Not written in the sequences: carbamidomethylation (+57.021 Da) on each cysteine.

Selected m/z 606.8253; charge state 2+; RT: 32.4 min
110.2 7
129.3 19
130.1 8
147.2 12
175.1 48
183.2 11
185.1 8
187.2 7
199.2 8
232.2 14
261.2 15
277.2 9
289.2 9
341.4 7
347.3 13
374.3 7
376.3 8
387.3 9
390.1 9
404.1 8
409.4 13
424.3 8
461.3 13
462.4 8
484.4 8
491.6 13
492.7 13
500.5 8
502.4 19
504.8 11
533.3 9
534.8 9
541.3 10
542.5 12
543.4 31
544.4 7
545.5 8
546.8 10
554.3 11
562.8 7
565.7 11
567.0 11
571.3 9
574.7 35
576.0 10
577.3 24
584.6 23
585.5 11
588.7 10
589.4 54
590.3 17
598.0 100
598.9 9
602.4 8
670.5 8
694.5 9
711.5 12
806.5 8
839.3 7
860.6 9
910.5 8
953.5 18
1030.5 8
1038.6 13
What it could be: {"[+26.0157]-RGITQEQAQR": 0.60}
Neutral mass: 1211.636 Da
Ion assignments: {"175.1": "y1", "183.2": "b1", "374.3": "y3", "484.4": "y4-H2O", "502.4": "y4", "598.0": "precursor-H2O^2", "694.5": "b6-NH3", "711.5": "b6", "860.6": "y7", "910.5": "b8", "1030.5": "y9", "1038.6": "b9"}

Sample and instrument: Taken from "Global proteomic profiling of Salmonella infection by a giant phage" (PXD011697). Conditions of this sample: organism: Salmonella enterica serovar Typhimurium; material: cells; medium: M9CA medium with glucose. Enzymatic digestion was performed using trypsin. Run on Orbitrap Fusion Lumos. Fragment masses are of low resolution, good to about 0.5 m/z.